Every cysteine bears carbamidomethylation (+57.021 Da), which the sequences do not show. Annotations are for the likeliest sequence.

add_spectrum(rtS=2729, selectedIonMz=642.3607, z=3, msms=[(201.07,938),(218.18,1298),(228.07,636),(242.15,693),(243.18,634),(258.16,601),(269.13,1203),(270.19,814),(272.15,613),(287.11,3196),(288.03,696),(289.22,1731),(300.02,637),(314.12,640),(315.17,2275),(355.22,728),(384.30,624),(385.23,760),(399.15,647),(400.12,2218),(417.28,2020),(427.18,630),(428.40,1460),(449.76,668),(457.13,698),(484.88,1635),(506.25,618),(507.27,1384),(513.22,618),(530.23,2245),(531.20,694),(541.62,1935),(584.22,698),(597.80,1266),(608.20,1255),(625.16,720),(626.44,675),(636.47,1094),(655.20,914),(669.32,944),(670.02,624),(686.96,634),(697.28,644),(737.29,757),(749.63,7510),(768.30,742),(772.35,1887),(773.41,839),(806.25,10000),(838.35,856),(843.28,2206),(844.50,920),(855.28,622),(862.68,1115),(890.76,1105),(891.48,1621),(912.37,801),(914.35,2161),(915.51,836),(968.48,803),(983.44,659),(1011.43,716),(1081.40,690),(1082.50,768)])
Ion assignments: 201.07: y2-NH3 | 218.18: y2 | 272.15: y3-NH3 | 287.11: a4 | 289.22: y3 | 315.17: b4 | 399.15: y4-H2O | 400.12: y4-NH3 or a5 | 417.28: y4 | 428.40: b5 | 506.25: b10++ | 507.27: y10++ | 513.22: y5-NH3 | 530.23: y5 | 531.20: y5 M+1 | 541.62: b11++ | 626.44: y6-NH3 | 636.47: precursor-H2O+++ | 669.32: y13++ | 749.63: y14++ | 772.35: y7 | 773.41: y7 M+1 | 806.25: y15++ | 843.28: y8 | 862.68: y16++ | 891.48: y17++ | 912.37: b9 | 914.35: y9 | 915.51: y9 M+1 | 1011.43: b10 | 1082.50: b11
Candidates:
1. GSGLICRPAVAAELIQAAK	0.99
PTMs: only the fixed ones | Elemental formula: C83H145N25O25S | Calculated mass: 1924.0564 Da | Mass error: +2.0 ppm | Bond coverage: 13 of 18 | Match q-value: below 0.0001 | Source protein: Probable tRNA-dihydrouridine synthase 2 (dus2, O31546) | Protein positions: 116-134 | Species: Bacillus subtilis | Measured neutral mass: 1924.060 Da | Residues whose order the peaks leave open: G1-S2, R7-A9, E13-L14, A18-K19

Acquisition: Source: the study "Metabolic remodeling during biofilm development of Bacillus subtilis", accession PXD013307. The biological material was derived from Bacillus subtilis subsp. subtilis NCIB 3610 = ATCC 6051 = DSM 10. Recorded for this sample: strain: NCIB 3610; material: pellicle biofilm cells; time: 32 h. Proteins were proteolysed with trypsin. Fragmentation mode: HCD. Fragment m/z values are accurate only to about 0.5.